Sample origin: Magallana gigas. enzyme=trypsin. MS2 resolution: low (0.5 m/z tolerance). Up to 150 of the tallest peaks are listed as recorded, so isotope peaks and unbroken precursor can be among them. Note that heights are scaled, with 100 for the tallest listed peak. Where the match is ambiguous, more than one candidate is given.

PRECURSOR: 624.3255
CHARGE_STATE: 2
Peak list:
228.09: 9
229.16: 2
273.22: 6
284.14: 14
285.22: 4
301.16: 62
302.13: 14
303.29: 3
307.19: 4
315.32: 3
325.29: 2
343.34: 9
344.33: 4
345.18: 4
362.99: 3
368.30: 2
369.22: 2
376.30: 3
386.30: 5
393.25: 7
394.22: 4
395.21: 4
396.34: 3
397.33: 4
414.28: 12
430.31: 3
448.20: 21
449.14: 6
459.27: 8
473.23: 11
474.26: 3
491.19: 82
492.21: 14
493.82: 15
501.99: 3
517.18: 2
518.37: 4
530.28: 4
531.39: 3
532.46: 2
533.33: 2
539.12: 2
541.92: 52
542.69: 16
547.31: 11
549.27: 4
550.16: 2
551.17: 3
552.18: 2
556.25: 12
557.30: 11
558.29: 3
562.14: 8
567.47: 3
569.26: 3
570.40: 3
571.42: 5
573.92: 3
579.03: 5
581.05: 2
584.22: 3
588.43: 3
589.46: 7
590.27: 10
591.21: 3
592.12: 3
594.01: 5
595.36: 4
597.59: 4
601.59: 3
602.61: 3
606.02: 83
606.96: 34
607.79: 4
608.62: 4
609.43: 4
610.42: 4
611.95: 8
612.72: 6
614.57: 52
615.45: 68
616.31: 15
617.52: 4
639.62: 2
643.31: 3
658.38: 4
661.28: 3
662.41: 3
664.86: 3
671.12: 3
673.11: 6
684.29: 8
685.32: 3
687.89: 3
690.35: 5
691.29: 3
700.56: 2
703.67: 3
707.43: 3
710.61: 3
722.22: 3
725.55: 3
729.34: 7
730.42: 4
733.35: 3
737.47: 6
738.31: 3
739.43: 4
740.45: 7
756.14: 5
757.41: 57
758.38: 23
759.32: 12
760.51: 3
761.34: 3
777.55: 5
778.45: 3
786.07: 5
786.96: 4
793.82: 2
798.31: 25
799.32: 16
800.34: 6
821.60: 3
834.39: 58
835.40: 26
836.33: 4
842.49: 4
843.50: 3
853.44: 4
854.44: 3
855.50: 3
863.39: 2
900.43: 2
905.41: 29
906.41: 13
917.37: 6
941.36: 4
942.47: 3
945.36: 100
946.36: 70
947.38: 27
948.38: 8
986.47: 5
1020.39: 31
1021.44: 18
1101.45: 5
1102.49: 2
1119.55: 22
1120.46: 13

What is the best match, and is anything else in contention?
KVDAPFVPSC[Carbamidomethyl]K (confident)

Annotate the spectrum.
y2 307.19, y4 491.19, y5 590.27, y7 834.39, y8 905.41, y9 1020.39, y10 1119.55, b2 228.09, b3 343.34, b4 414.28, b6 658.38, b7 757.41, y4-18 473.23, b7-18 739.43, p-18^2 615.45, y4 M+1 492.21, y5 M+1 591.21, b7 M+1 758.38, y7 M+1 835.40, y8 M+1 906.41, y9 M+1 1021.44, y10 M+1 1120.46

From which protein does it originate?
cAMP-dependent protein kinase (A0A8W8JS02), residues 331 to 341 (shared; other genes: 2).

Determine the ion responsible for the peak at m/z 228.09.
The peak at m/z 228.09 comes from b2, that is, the first 2 residues (KV), charge 1+.

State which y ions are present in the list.
y2, y4, y5, y7, y8, y9 and y10.

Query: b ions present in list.
b2, b3, b4, b6 and b7.